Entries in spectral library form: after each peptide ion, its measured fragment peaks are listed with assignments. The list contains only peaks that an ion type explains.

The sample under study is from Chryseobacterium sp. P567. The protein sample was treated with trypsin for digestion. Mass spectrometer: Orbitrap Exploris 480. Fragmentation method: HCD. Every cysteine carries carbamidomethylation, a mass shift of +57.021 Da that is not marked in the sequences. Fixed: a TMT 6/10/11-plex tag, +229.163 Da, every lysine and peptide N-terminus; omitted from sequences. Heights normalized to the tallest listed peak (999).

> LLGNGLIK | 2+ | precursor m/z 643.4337
	230.170 999 (tag ion)
	343.254 659 (b1)
	376.276 516 (y1)
	943.613 496 (y7)
	830.528 489 (y6)
	797.508 366 (b6)
	456.338 314 (b2)
	315.259 311 (a1)
	634.921 300 (precursor-17^2+)
	489.359 240 (y2)
	910.591 231 (b7)
	684.424 194 (b5)
	659.465 178 (y4)
	627.402 167 (b4)
	769.513 129 (a6)
	773.508 128 (y5)
	513.360 126 (b3)
	634.429 95 (precursor-18^2+)
	602.443 84 (y3)
	428.343 70 (a2)
	599.407 42 (a4)
	882.597 35 (a7)
	756.481 30 (y5-17)
	813.501 26 (y6-17)
	342.177 22 (internal LGNG)
	893.562 20 (b7-17)
	656.428 20 (a5)
	926.587 19 (y7-17)
How sure: almost certain, 99%

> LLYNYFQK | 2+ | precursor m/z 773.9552
	230.170 999 (tag ion)
	343.254 539 (b1)
	456.338 390 (b2)
	376.275 295 (y1)
	1091.570 292 (y6)
	733.443 286 (b4)
	315.259 276 (a1)
	1204.654 264 (y7)
	651.401 254 (y3)
	928.507 235 (y5)
	504.333 209 (y2)
	896.506 204 (b5)
	619.401 197 (b3)
	814.464 187 (y4)
	765.440 182 (precursor-17^2+)
	1043.571 126 (b6)
	868.512 91 (a5)
	1171.629 89 (b7)
	136.075 74 (imm. Y)
	428.343 73 (a2)
	120.081 61 (imm. F)
	591.406 53 (a3)
	1015.582 51 (a6)
	705.450 45 (a4)
	278.113 40 (internal YN)
	1074.536 38 (y6-17)
	911.479 37 (y5-17)
	1143.640 33 (a7)
	487.306 31 (y2-17)
How sure: almost certain, 99%